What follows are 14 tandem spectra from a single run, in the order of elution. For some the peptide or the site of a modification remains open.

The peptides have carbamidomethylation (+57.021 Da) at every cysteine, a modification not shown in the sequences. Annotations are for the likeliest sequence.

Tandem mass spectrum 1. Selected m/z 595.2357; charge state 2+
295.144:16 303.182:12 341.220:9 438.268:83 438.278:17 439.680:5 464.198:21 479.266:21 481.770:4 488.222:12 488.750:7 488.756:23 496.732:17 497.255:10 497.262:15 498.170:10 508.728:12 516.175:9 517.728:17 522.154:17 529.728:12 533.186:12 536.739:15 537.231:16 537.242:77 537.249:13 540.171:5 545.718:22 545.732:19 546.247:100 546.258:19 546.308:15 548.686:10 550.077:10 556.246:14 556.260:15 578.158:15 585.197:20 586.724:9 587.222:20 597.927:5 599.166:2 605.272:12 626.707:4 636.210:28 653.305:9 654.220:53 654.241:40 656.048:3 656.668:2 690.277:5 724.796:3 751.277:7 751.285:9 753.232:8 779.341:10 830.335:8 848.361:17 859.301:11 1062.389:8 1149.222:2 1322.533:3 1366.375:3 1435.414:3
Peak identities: 341.220 [y3 +PPK] | 438.268 [y4 +P] | 605.272 [y5 +S[Phospho]] | 859.301 [y7 +S[Phospho]S] | 498.170 [b4] | 585.197 [b5 +S] | 848.361 [y8-H3PO4] | 654.220 [b6-H3PO4] | 751.277 [b7-H3PO4] | 303.182 [a3] | 546.247 [precursor-H3PO4^2+] | 586.724 [precursor-NH3^2+]
Peptide call: SRSS[Phospho]SS[Phospho]PPPK
ID confidence: 40%
Lower-ranked matches: SRS[Phospho]SSS[Phospho]PPPK (30%); S[Phospho]RSSSS[Phospho]PPPK (25%)
The fragments leave the site open.

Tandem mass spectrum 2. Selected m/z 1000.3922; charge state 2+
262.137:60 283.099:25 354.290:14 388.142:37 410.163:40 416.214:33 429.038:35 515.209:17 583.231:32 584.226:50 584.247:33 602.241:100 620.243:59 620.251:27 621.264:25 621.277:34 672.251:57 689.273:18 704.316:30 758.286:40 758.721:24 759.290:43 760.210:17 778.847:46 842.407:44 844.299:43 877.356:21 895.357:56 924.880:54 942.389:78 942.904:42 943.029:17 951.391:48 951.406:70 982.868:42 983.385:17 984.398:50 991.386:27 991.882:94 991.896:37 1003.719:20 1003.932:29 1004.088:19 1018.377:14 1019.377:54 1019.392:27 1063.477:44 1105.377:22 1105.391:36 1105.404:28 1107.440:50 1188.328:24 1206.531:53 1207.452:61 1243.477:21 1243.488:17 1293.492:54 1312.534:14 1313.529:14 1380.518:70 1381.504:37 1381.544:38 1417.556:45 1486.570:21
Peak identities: 262.137 [y2 +DK] | 416.214 [y4 +PG] | 844.299 [y8] | 1018.377 [y10 +SS] | 1105.404 [y11 +S] | 1293.492 [y13 +ST] | 1380.518 [y14 +S] | 620.251 [b7] | 895.357 [b10 +SST] | 1243.488 [b14] | 1417.556 [b16 +SS] | 602.241 [b7-H2O] | 689.273 [b8-H2O] | 877.356 [b10-H2O] | 1312.534 [b15-H2O] | 1486.570 [b17-H3PO4] | 951.391 [precursor-H3PO4^2+] | 991.386 [precursor-H2O^2+] | 991.882 [precursor-NH3^2+] | 991.896 [precursor-H2O^2+ M+1] | 1313.529 [b15-H2O M+1]
Peptide call: DSGSSSVSSTSSSSSSS[Phospho]PGDK
ID confidence: 55%
Lower-ranked matches: DSGSSSVSSTSSSSSS[Phospho]SPGDK (20%); DSGSSSVSSTSSSSS[Phospho]SSPGDK (5%)
The fragments leave the site open.

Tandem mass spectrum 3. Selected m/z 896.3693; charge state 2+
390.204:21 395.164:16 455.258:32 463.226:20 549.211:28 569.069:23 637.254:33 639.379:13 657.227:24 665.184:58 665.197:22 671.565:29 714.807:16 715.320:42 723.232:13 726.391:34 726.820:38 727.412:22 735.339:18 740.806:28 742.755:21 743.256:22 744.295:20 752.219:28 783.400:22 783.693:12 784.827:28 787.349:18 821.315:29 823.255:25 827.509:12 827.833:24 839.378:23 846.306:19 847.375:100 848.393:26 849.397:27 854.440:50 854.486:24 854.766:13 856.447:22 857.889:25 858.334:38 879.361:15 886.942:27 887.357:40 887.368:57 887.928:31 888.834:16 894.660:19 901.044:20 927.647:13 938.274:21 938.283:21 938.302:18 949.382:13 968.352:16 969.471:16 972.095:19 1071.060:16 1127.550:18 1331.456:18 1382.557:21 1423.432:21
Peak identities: 390.204 [y4] | 726.391 [y8] | 783.400 [y9 +G] | 854.440 [y10 +A] | 969.471 [y11 +D] | 1127.550 [y13 +SA] | 827.833 [y18^2+] | 665.197 [b6] | 752.219 [b7 +S] | 823.255 [b8 +A] | 938.283 [b9 +D] | 1331.456 [b14] | 735.339 [y17-H3PO4^2+] | 395.164 [b4-H3PO4] | 968.352 [b11-H3PO4] | 657.227 [b14-H2O^2+] | 847.375 [precursor-H3PO4^2+] | 887.368 [precursor-H2O^2+]
Peptide call: HSS[Phospho]TGDSADAGPPAAGSAR
ID confidence: 35%
Lower-ranked matches: HSST[Phospho]GDSADAGPPAAGSAR (30%); HS[Phospho]STGDSADAGPPAAGSAR (30%)
The fragments leave the site open.

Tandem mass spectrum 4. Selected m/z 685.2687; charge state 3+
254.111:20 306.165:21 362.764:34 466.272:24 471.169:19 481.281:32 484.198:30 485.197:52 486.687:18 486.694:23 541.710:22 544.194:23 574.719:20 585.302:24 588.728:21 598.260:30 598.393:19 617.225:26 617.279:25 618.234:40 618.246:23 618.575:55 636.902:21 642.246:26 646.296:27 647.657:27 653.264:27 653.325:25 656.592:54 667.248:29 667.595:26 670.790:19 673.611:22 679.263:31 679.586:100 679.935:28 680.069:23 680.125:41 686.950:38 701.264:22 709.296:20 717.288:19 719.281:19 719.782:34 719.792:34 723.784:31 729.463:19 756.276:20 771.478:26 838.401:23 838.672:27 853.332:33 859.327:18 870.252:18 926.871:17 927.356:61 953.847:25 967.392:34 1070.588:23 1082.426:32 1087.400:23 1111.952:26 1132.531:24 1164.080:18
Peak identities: 466.272 [y3 +YRK] | 709.296 [y4 +Y[Phospho]] | 967.392 [y6 +EE] | 484.198 [y6^2+] | 1082.426 [y7 +D] | 541.710 [y7^2+] | 719.281 [y10^2+ +PEE] | 926.871 [y13^2+ +HYD] | 618.234 [y13^3+] | 617.225 [b5] | 486.687 [b8^2+ +PEE] | 1087.400 [b9 +D] | 544.194 [b9^2+] | 679.263 [precursor-H2O^3+] | 679.586 [precursor-NH3^3+] | 471.169 [int DPEE]
Peptide call: SNHYDPEEDEEY[Phospho]YRK
ID confidence: 60%
Lower-ranked matches: SNHYDPEEDEEYY[Phospho]RK (30%)
The fragments leave the site open.

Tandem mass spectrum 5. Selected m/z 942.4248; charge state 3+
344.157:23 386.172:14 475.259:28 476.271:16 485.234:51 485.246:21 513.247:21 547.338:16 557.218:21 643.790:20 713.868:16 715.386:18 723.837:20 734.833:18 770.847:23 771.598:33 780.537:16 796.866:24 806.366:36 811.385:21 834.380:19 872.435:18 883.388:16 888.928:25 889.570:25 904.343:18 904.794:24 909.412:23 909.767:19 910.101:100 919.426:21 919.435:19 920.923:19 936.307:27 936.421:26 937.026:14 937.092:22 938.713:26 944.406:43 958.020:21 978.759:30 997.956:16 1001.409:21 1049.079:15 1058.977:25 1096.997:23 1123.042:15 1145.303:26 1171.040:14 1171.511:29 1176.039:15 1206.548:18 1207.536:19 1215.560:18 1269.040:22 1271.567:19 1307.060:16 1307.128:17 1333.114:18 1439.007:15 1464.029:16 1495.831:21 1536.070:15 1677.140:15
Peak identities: 475.259 [y4] | 1215.560 [y12] | 643.790 [y13^2+ +A] | 1171.040 [y23^2+] | 1206.548 [y24^2+ +A] | 485.234 [b5] | 834.380 [b17^2+] | 919.435 [b19^2+ +GI] | 1269.040 [b26^2+] | 796.866 [b16-H2O^2+] | 909.767 [precursor-H3PO4^3+] | 936.421 [precursor-H2O^3+]
Peptide call: VNEAAPEKPQDDSGTAGGISS[Phospho]TSASVNR
ID confidence: 30%
Lower-ranked matches: VNEAAPEKPQDDSGTAGGIS[Phospho]STSASVNR (20%); VNEAAPEKPQDDSGTAGGISSTS[Phospho]ASVNR (15%); VNEAAPEKPQDDSGTAGGISST[Phospho]SASVNR (15%)
The fragments leave the site open.

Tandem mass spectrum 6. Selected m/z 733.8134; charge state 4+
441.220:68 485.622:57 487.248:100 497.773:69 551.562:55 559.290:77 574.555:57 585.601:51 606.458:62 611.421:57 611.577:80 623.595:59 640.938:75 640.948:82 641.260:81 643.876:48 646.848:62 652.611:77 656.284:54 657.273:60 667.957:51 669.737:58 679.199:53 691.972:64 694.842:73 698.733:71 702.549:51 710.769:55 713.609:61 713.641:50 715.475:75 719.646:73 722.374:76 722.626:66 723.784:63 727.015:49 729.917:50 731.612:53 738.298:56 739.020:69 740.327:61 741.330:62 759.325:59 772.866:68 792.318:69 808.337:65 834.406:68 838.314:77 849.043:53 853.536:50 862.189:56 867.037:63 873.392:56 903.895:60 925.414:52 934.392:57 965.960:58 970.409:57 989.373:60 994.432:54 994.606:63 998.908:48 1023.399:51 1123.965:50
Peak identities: 487.248 [y4] | 834.406 [y7 +FEA] | 994.432 [y8 +C] | 551.562 [b14^3+] | 934.392 [b16^2+ +QS] | 792.318 [b20^3+]
Peptide call: S[Phospho]VEDVRPHHTDANNQSACFEAPDQK
ID confidence: 85%

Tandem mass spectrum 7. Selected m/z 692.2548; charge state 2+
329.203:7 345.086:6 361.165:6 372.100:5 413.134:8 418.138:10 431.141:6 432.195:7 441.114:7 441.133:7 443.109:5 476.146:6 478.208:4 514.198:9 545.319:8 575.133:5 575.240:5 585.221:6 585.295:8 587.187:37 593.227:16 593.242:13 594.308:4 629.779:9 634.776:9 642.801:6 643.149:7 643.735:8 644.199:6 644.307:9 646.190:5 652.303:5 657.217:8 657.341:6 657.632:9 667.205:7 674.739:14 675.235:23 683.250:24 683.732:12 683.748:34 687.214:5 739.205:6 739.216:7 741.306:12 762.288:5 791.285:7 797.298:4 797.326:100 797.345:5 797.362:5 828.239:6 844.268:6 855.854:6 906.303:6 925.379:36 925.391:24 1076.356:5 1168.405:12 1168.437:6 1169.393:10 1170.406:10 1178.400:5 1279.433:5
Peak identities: 478.208 [y4] | 593.242 [y5 +D] | 906.303 [b7] | 575.240 [y5-H2O] | 683.250 [precursor-H2O^2+] | 683.748 [precursor-NH3^2+]
Peptide call: FVS[Phospho]M[Oxidation]ETDSDEK
ID confidence: 40%
Lower-ranked matches: FVSM[Oxidation]ET[Phospho]DSDEK (15%)
The fragments leave the site open.

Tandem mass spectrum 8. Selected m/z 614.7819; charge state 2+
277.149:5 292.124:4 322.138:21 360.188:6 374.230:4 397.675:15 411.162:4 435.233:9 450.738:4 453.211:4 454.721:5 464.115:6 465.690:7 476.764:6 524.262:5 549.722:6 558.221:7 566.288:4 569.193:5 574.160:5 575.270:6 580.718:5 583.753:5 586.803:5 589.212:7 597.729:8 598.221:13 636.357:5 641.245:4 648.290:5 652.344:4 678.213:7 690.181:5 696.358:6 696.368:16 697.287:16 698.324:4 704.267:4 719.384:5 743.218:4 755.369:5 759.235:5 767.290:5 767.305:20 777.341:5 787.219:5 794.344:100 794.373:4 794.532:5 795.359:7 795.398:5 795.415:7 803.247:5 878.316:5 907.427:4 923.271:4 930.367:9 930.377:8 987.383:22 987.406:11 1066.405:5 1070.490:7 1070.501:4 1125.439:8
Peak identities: 411.162 [y3 +S[Phospho]PK] | 697.287 [y6 +GQT] | 794.344 [y7 +P] | 397.675 [y7^2+] | 907.427 [y8 +L] | 1070.490 [y9 +Y] | 322.138 [b3 +SAY] | 696.368 [y7-H3PO4]
Peptide call: SAYLPGQTS[Phospho]PK
ID confidence: 95%

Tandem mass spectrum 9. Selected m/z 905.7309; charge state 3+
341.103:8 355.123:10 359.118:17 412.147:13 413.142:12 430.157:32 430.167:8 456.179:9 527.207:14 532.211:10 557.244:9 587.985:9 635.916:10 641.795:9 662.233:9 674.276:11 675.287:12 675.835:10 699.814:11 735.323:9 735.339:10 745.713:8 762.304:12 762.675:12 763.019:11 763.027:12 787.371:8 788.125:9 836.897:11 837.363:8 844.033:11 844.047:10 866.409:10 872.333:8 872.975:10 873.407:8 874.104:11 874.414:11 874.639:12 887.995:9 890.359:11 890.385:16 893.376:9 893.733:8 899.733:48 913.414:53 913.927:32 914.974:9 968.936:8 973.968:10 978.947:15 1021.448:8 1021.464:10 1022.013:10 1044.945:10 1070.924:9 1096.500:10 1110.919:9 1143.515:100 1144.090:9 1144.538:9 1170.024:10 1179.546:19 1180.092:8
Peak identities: 735.339 [y13^2+] | 913.414 [y17^2+] | 1021.464 [y19^2+ +SE] | 1143.515 [y21^2+ +PF] | 359.118 [b4] | 430.157 [b5 +A] | 527.207 [b6 +P] | 674.276 [b7 +F] | 890.359 [b9 +SE] | 968.936 [y18-H2O^2+] | 1170.024 [y22-H2O^2+] | 341.103 [b4-H2O] | 412.147 [b5-H2O] | 872.333 [b9-H2O] | 899.733 [precursor-H2O^3+]
Peptide call: GEGDAPFSEPGTTSTQRPSS[Phospho]PETATK
ID confidence: 35%
Lower-ranked matches: GEGDAPFSEPGTTSTQRPS[Phospho]SPETATK (10%)
The fragments leave the site open.

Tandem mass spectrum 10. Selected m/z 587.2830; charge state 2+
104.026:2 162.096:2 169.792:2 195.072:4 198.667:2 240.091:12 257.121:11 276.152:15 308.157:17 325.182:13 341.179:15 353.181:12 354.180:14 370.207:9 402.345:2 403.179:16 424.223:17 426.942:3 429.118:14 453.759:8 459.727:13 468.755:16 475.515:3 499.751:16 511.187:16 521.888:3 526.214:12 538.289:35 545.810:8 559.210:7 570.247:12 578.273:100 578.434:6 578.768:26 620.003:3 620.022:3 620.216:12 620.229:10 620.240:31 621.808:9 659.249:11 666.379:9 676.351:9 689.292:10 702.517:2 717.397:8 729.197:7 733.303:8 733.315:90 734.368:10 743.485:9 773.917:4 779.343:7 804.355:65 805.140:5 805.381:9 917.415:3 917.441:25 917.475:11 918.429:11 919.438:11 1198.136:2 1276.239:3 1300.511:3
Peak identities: 276.152 [y2 +EK] | 620.229 [y4 +Y[Phospho]T] | 733.315 [y5 +L] | 804.355 [y6 +A] | 917.441 [y7 +L] | 257.121 [b2 +QQ] | 370.207 [b3 +L] | 353.181 [b3-NH3] | 424.223 [b4-NH3] | 779.343 [b6-H2O] | 538.289 [precursor-H3PO4^2+] | 578.273 [precursor-H2O^2+] | 578.768 [precursor-NH3^2+]
Peptide call: QQLALY[Phospho]TEK
ID confidence: 99%

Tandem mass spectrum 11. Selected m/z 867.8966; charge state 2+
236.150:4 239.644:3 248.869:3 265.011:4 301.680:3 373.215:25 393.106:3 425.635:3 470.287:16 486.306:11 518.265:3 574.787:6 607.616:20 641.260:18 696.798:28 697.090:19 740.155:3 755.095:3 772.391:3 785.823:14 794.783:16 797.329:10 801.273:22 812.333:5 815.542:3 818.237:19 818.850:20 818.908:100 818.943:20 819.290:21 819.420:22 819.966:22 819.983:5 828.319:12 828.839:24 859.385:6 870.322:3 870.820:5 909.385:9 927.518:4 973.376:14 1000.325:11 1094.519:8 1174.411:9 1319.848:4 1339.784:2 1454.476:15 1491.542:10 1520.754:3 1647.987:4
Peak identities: 486.306 [y4] | 927.518 [y8] | 1094.519 [y9 +S[Phospho]] | 641.260 [b7] | 909.385 [b10-H3PO4] | 818.908 [precursor-H3PO4^2+] | 859.385 [precursor-NH3^2+]
Peptide call: NSTGSGHS[Phospho]AQELPTIR
ID confidence: 90%

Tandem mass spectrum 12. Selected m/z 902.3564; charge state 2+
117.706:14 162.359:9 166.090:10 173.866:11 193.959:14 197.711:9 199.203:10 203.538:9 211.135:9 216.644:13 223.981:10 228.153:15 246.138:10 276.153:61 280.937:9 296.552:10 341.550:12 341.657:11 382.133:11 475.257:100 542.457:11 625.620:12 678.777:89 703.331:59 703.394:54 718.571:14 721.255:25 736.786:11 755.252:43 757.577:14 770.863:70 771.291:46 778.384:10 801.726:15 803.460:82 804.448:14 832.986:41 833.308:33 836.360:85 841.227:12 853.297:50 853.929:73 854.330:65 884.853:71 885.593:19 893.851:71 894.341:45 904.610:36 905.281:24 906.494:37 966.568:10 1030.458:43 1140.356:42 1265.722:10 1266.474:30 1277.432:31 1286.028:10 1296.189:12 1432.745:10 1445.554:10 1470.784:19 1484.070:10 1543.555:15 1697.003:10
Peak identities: 276.153 [y2 +EK] | 475.257 [y4 +QA] | 833.308 [y6 +Y[Phospho]D] | 771.291 [b5] | 893.851 [precursor-NH3^2+]
Peptide call: NYLHY[Phospho]SLY[Phospho]DQAEK
ID confidence: 70%
Lower-ranked matches: NY[Phospho]LHYSLY[Phospho]DQAEK (15%)
The fragments leave the site open.

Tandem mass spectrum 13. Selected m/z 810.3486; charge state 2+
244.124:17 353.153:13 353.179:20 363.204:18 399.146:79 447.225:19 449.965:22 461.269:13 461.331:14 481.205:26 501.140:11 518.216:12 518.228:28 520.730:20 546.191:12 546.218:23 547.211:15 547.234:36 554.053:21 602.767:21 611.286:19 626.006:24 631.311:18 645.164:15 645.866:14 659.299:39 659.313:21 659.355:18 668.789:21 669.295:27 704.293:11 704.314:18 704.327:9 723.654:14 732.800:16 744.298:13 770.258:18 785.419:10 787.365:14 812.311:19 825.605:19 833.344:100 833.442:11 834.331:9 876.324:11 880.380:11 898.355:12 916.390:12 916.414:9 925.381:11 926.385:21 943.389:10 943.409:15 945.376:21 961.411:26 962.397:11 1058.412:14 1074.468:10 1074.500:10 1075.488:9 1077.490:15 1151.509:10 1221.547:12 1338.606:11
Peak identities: 461.269 [y4] | 704.293 [y5 +Y[Phospho]] | 833.344 [y6 +E] | 961.411 [y7 +Q] | 481.205 [y7^2+] | 1074.500 [y8 +L] | 1221.547 [y9 +F] | 611.286 [y9^2+] | 668.789 [y10^2+ +D] | 704.314 [y11^2+ +A] | 399.146 [b4] | 546.218 [b5 +F] | 659.299 [b6 +L] | 787.365 [b7 +Q] | 916.414 [b8 +E] | 943.389 [y7-H2O] | 602.767 [y9-NH3^2+] | 518.228 [a5] | 631.311 [a6] | 447.225 [int ADFL] | 501.140 [int QEY[Phospho]] | 669.295 [y10^2+ M+1]
Peptide call: [Gln->pyro-Glu]-QTADFLQEY[Phospho]VTNK
ID confidence: 99%

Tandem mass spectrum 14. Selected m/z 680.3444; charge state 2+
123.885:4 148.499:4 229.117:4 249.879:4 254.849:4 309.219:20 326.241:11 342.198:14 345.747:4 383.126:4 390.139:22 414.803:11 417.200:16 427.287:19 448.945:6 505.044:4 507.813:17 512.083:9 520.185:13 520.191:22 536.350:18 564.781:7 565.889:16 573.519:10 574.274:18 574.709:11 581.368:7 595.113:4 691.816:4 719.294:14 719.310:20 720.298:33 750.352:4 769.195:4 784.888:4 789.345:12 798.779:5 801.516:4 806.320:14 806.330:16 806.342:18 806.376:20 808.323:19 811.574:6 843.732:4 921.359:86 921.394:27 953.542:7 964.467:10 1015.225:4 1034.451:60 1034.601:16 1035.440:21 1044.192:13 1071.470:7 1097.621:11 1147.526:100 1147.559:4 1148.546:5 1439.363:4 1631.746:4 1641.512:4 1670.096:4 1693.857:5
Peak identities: 390.139 [y2 +Y[Phospho]K] | 719.294 [y5 +SLE] | 806.330 [y6 +S] | 921.359 [y7 +D] | 1034.451 [y8 +L] | 1147.526 [y9 +L] | 574.274 [y9^2+] | 326.241 [b3 +IVL] | 536.350 [b5-H2O] | 417.200 [int SSLE]
Peptide call: IVLLDSSLEY[Phospho]K
ID confidence: 99%

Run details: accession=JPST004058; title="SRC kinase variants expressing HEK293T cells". The sample originates from Homo sapiens. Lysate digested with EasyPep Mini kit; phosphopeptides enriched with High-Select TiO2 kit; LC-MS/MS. The sample: strain: HEK293T; material: cell lysate; extract: TiO2 phosphopeptide enrichment. Peptides were produced with trypsin as the protease.